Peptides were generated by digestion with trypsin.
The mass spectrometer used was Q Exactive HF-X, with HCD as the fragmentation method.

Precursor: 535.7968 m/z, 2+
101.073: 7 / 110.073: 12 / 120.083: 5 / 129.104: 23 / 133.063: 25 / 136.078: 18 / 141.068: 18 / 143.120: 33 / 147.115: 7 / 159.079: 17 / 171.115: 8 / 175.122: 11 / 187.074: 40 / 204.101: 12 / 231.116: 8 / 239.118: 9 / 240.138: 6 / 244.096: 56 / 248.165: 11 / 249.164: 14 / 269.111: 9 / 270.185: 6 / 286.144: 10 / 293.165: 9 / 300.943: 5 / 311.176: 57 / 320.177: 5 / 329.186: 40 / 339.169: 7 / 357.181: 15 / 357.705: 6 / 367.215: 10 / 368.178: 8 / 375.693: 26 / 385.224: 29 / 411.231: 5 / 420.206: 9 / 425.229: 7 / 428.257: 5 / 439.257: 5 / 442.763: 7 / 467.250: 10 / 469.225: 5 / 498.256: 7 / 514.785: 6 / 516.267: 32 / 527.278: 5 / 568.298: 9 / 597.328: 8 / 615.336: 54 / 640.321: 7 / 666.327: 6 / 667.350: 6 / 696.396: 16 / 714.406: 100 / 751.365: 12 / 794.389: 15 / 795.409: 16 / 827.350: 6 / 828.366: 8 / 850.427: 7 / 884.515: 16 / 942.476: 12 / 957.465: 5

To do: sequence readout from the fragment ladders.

The precursor's neutral mass is 1069.579 Da, given m/z 535.7968 and charge 2+.

y series from the C-terminal end, starting value H2O + H+ (19.018):
y1 147.115: +128.097 = K
y2 248.165: +101.050 = T
y3 385.224: +137.059 = H
y4 516.267: +131.043 = M
y5 615.336: +99.069 = V
y6 714.406: +99.070 = V
y8 884.515: +170.109 = maybe A + V, or G + L/I; order not shown
Going from the last y ion to the whole peptide (MH+): 186.07 = maybe W, or A + D, or E + G; order not shown

b ladder from the N-terminus, baseline proton = 1.007:
b 187.074: +186.067 = maybe W, or A + D, or E + G; order not shown
b 244.096: +57.022 = G
b 357.181: +113.085 = L/I

These steps get as far as (186.067 Da)GLVVMHTK, leaving the gaps open. Any L could be I.

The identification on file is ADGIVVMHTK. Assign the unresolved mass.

186.067 Da is AD, whose residues add up to 186.064.
Total: 1069.559 Da calculated, 1069.579 Da from the precursor.

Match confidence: confident, 99%
Interpreted peaks: 110.073 = imm. H, 129.104 = y1-H2O, 143.120 = int GI-CO, 147.115 = y1, 159.079 = a2, 171.115 = int GI, 187.074 = b2, 239.118 = int HT, 244.096 = b3, 248.165 = y2, 269.111 = int MH, 270.185 = int GIV, 286.144 = int DGI, 329.186 = a4, 339.169 = b4-H2O, 357.181 = b4, 357.705 = y6++, 367.215 = y3-H2O, 368.178 = int VMH, 385.224 = y3, 442.763 = y8++, 467.250 = int VVMH, 498.256 = y4-H2O, 516.267 = y4, 527.278 = precursor-NH3++, 597.328 = y5-H2O, 615.336 = y5, 696.396 = y6-H2O, 714.406 = y6, 884.515 = y8